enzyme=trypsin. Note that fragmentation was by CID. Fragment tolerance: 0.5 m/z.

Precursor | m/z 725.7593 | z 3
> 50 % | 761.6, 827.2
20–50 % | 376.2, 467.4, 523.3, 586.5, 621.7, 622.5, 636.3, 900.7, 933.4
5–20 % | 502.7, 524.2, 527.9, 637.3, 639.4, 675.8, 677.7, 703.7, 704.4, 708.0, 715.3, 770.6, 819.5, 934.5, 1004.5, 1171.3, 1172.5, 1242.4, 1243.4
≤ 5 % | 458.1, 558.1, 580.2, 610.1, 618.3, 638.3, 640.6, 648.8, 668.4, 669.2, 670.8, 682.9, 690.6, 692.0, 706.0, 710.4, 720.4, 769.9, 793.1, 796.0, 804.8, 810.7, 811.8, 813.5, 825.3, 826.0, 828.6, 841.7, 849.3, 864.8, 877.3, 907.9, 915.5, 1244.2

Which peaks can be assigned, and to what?
y1+ +K(+229.16)	376.2
y2+ +F	523.3
y3+ +L	636.3
y6+ +PSI	933.4
y6++	467.4
y7+ +A	1004.5
y7++	502.7
y10++ +SFV	669.2
b8++	586.5
b9+ +A	1242.4
b9++	621.7
b13++	827.2
b14++ +F	900.7
y6-H2O+	915.5
b12-H2O++	761.6
b12++ or y12-H2O++	770.6
y2+ isotope	524.2
y3+ isotope	637.3
y6+ isotope	934.5
b9+ isotope	1243.4

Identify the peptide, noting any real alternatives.
(+229.16)-LFQGYSFVAPSILFK(+229.16)
Assignment confidence: confident